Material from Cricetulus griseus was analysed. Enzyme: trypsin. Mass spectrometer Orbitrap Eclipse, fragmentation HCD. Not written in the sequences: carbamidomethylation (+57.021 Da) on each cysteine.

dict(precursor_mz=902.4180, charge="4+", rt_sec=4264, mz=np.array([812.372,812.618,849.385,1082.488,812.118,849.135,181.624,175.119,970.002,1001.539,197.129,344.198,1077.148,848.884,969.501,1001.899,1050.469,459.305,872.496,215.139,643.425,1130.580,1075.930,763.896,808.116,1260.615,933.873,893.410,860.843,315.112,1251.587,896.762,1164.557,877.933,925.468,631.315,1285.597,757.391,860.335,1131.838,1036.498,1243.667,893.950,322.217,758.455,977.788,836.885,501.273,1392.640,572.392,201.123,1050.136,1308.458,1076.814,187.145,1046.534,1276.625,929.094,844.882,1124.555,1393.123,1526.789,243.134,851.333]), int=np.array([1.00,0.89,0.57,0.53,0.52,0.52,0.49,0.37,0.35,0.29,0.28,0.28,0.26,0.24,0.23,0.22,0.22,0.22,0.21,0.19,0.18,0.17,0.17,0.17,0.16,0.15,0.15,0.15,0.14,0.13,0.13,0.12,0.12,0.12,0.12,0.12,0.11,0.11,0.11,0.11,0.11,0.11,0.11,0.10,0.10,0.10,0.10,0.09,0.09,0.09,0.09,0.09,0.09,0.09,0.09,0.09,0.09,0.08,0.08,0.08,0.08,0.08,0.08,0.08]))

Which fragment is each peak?
175.119: y1 | 187.145: a2 | 197.129: b2-H2O | 215.139: b2 | 315.112: int PGC | 322.217: y6++ | 344.198: b3-H2O | 459.305: y4 | 501.273: y9++ | 572.392: y5 | 643.425: y6 | 758.455: y7 | 763.896: y14++ | 812.118: y29++++ | 812.372: y29++++ iso1 | 812.618: y29++++ iso2 | 848.884: y30++++ | 849.135: y30++++ iso1 | 849.385: y30++++ iso2 | 872.496: y8 | 969.501: y18++ | 970.002: y18++ iso1 | 977.788: y26+++ | 1001.539: y9 | 1050.136: y28+++ | 1050.469: y28+++ iso1 | 1082.488: y29+++ | 1130.580: y10 | 1243.667: y11 | 1392.640: y25++ | 1526.789: y14

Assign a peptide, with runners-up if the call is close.
ITFPGCFTNSCCSHPLSNPGELEENDAIGVKR
Assignment confidence: firm
Could also be: none found